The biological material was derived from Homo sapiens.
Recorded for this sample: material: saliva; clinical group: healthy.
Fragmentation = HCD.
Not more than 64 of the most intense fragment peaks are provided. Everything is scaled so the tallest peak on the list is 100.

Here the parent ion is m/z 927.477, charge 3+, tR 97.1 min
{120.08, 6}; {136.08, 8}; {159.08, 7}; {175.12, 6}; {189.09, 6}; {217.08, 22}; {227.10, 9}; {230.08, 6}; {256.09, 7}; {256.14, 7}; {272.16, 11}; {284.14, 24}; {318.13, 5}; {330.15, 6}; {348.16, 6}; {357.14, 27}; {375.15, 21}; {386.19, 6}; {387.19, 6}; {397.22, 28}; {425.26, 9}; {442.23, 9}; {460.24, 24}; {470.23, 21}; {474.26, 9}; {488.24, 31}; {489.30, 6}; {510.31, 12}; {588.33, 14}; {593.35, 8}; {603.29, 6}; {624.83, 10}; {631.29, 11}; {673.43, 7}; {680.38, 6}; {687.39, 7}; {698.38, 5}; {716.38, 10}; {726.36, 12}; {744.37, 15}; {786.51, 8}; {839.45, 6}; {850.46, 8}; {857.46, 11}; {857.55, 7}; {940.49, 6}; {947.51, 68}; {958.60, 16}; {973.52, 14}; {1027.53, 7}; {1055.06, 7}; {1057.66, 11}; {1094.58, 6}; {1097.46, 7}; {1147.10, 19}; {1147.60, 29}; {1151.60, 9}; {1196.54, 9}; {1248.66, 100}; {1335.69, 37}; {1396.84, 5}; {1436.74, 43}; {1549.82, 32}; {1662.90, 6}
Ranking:
1) TDTGLPSYPWILTSPGFPYVYHIR: 99%
Chemical formula: C134H190N30O35 | Calculated mass: 2779.4010 Da | Intensity explained: 79% | Species: Homo sapiens | Measured neutral mass: 2779.409 Da
Marked peaks: y1 (175.12), y3 (425.26), y4 (588.33), y5 (687.39), y6 (850.46), y7 (947.51), y7(2+) (474.26), y8 (1094.58), y9 (1151.60), y10 (1248.66), y10(2+) (624.83), y11 (1335.69), y12 (1436.74), y13 (1549.82), y14 (1662.90), y16(2+) (973.52), y17(2+) (1055.06), y19(2+) (1147.10), b2 (217.08), b3 (318.13), b4 (375.15), b5 (488.24), b4-18 (357.14), b5-18 (470.23), a2 (189.09), a5 (460.24), int. TG (159.08), int. PW-28 (256.14), int. TGL (272.16), int. PW (284.14), int. PSY-18 (330.15), int. PSY (348.16), int. DTGL (387.19), int. PWI (397.22), int. PWIL (510.31), int. PSYPW (631.29), int. PSYPWI (744.37), imm. F (120.08), imm. Y (136.08), y19(2+) iso1 (1147.60)